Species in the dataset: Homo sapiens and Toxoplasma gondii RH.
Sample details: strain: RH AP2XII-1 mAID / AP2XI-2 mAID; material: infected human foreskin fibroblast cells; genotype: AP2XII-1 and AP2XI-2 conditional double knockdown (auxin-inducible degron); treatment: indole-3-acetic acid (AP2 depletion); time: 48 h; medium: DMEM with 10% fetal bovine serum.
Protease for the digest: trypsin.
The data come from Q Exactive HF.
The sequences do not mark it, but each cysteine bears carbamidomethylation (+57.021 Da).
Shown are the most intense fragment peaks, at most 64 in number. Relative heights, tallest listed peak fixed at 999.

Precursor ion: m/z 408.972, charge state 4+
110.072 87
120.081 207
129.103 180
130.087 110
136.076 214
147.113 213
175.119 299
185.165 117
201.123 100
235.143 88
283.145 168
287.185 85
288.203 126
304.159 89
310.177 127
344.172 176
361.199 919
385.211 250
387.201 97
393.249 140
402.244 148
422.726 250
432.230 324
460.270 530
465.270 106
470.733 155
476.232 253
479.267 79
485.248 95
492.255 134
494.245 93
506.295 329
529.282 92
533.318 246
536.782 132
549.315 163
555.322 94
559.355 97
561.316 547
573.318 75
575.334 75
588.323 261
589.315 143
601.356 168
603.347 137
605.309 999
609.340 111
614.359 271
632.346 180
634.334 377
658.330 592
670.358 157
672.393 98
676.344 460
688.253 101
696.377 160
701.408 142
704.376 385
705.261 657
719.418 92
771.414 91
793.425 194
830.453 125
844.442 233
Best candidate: HKHVVAN[Deamidated]GLDTVWR - 95%
Molecular formula: C73H113N23O20; Explained intensity: 37%; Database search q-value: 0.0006; Protein match: 40S ribosomal protein S18, putative (BN1205_065930, B9PMB3); Precursor neutral mass: 1631.859 Da
Marked peaks:
110.072 87 immonium H
120.081 207 ?
129.103 180 ?
130.087 110 ?
136.076 214 ?
147.113 213 ?
175.119 299 y1+
185.165 117 ?
201.123 100 b5+++
235.143 88 ?
283.145 168 ?
287.185 85 ?
288.203 126 ?
304.159 89 ?
310.177 127 ?
344.172 176 y2-NH3+
361.199 919 y2+
385.211 250 b3-H2O+
387.201 97 internal TVW
393.249 140 ?
402.244 148 ?
422.726 250 b8++
432.230 324 ?
460.270 530 y3+
465.270 106 ?
470.733 155 ?
476.232 253 ?
479.267 79 b9++
485.248 95 ?
492.255 134 ?
494.245 93 ?
506.295 329 ?
529.282 92 ?
533.318 246 ?
536.782 132 b10++
549.315 163 ?
555.322 94 ?
559.355 97 ?
561.316 547 y4+
573.318 75 ?
575.334 75 ?
588.323 261 ?
589.315 143 ?
601.356 168 b5+
603.347 137 ?
605.309 999 ?
609.340 111 ?
614.359 271 ?
632.346 180 ?
634.334 377 ?
658.330 592 y5-H2O+
670.358 157 ?
672.393 98 b6+
676.344 460 y5+
688.253 101 ?
696.377 160 ?
701.408 142 ?
704.376 385 ?
705.261 657 ?
719.418 92 ?
771.414 91 y6-H2O+
793.425 194 ?
830.453 125 ?
844.442 233 b8+